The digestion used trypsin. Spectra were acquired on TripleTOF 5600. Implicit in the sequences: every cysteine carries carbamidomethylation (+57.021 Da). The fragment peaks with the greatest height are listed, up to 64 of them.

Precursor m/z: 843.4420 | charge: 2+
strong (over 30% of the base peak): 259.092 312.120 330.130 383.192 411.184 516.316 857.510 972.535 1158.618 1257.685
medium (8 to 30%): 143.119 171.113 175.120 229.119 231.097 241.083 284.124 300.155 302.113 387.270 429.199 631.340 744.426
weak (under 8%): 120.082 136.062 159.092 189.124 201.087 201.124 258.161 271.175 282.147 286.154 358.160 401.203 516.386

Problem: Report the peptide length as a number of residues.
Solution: Length: 14 residues.

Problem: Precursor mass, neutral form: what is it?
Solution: 1684.869 Da, obtained as 2 × (m/z − 1.00728).

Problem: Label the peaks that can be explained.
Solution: 175.120 (y1), 387.270 (y3), 516.316 (y4), 631.340 (y5), 744.426 (y6), 857.510 (y7), 972.535 (y8), 1158.618 (y9), 1257.685 (y10), 259.092 (b2), 330.130 (b3), 429.199 (b4), 271.175 (y2-NH3), 241.083 (b2-H2O), 312.120 (b3-H2O), 411.184 (b4-H2O), 231.097 (a2), 401.203 (a4), 143.119 (internal-AV-CO), 171.113 (internal-AV), 201.087 (internal-EA), 201.124 (internal-DI-CO), 229.119 (internal-DI), 258.161 (internal-VW-CO), 282.147 (internal-EAV-H2O), 286.154 (internal-VW), 300.155 (internal-EAV), 302.113 (internal-WD), 358.160 (internal-LDE), 159.092 (imm W)

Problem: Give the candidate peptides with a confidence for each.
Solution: EEAVVWDILDEVIR
Probability: 0.99

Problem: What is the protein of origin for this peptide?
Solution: DNA-directed RNA polymerase subunit beta' (rpoC, A6TGP1), residues 404 to 417.

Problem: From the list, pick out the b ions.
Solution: b2, b3 and b4.